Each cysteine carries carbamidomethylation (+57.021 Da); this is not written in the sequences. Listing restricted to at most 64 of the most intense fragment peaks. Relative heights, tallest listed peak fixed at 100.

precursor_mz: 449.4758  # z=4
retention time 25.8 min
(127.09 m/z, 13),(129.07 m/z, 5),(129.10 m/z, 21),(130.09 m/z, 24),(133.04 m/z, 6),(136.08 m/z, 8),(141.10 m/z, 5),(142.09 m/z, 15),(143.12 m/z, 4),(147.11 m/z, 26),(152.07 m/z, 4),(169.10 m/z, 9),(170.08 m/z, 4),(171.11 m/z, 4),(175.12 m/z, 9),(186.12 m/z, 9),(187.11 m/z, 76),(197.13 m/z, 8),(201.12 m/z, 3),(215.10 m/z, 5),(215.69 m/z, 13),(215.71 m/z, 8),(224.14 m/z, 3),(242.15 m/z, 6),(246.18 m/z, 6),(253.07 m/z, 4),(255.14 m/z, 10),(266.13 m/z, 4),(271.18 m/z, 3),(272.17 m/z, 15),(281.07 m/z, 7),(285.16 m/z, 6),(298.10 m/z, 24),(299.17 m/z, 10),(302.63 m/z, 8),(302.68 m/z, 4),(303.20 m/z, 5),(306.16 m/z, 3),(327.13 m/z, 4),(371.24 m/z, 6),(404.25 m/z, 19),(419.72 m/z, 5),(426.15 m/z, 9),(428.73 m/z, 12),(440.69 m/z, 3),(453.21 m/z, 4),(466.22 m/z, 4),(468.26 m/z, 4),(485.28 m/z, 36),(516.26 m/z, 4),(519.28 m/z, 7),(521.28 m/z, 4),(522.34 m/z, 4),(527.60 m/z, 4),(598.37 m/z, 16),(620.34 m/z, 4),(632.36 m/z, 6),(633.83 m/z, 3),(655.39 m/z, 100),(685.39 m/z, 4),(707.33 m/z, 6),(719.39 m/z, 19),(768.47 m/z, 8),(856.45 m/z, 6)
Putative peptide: DVCHQLSVHSLDTGVK (confidence 0.99)
Molecular formula: C75H123N23O26S; Precursor mass error: +0.6 ppm; Bonds covered: 9 of 15; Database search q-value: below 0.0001; Protein match: Prolyl endopeptidase (A0A068YA74); Neutral mass: 1793.874 Da; Order not fixed by the main ion series: D1-V2, C3-V8
Assigned peaks:
(127.09 m/z, 13) [unknown],(129.07 m/z, 5) [unknown],(129.10 m/z, 21) [y1-H2O],(130.09 m/z, 24) [y1-NH3],(133.04 m/z, 6) [immonium C(cam)],(136.08 m/z, 8) [unknown],(141.10 m/z, 5) [unknown],(142.09 m/z, 15) [unknown],(143.12 m/z, 4) [unknown],(147.11 m/z, 26) [y1],(152.07 m/z, 4) [unknown],(169.10 m/z, 9) [unknown],(170.08 m/z, 4) [unknown],(171.11 m/z, 4) [unknown],(175.12 m/z, 9) [unknown],(186.12 m/z, 9) [unknown],(187.11 m/z, 76) [a2],(197.13 m/z, 8) [unknown],(201.12 m/z, 3) [unknown],(215.10 m/z, 5) [b2],(215.69 m/z, 13) [unknown],(215.71 m/z, 8) [unknown],(224.14 m/z, 3) [unknown],(242.15 m/z, 6) [unknown],(246.18 m/z, 6) [y2],(253.07 m/z, 4) [unknown],(255.14 m/z, 10) [unknown],(266.13 m/z, 4) [unknown],(271.18 m/z, 3) [unknown],(272.17 m/z, 15) [unknown],(281.07 m/z, 7) [unknown],(285.16 m/z, 6) [unknown],(298.10 m/z, 24) [unknown],(299.17 m/z, 10) [unknown],(302.63 m/z, 8) [unknown],(302.68 m/z, 4) [unknown],(303.20 m/z, 5) [y3],(306.16 m/z, 3) [unknown],(327.13 m/z, 4) [unknown],(371.24 m/z, 6) [unknown],(404.25 m/z, 19) [y4],(419.72 m/z, 5) [y8-H2O²⁺],(426.15 m/z, 9) [int(CHQ)],(428.73 m/z, 12) [y8²⁺],(440.69 m/z, 3) [unknown],(453.21 m/z, 4) [int(HSLD)],(466.22 m/z, 4) [unknown],(468.26 m/z, 4) [unknown],(485.28 m/z, 36) [unknown],(516.26 m/z, 4) [unknown],(519.28 m/z, 7) [y5],(521.28 m/z, 4) [unknown],(522.34 m/z, 4) [unknown],(527.60 m/z, 4) [y14³⁺],(598.37 m/z, 16) [unknown],(620.34 m/z, 4) [unknown],(632.36 m/z, 6) [y6],(633.83 m/z, 3) [unknown],(655.39 m/z, 100) [unknown],(685.39 m/z, 4) [unknown],(707.33 m/z, 6) [unknown],(719.39 m/z, 19) [y7],(768.47 m/z, 8) [unknown],(856.45 m/z, 6) [y8]
Likely co-fragmented peptide: GAIGINVPR (2+, m/z 448.77): 129.07 [b2], 175.12 [y1], 242.15 [b3], 272.17 [y2], 299.17 [b4], 371.24 [y3], 485.28 [y4], 598.37 [y5], 655.39 [y6], 768.47 [y7]

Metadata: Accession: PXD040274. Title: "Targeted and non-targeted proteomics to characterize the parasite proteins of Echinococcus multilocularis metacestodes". Derived from Echinococcus multilocularis. Experimental condition: material: metacestode vesicle tissue; method: nanoLC C18, Q Exactive, data-dependent label-free. Protease used: trypsin. Ion dissociation was performed by HCD.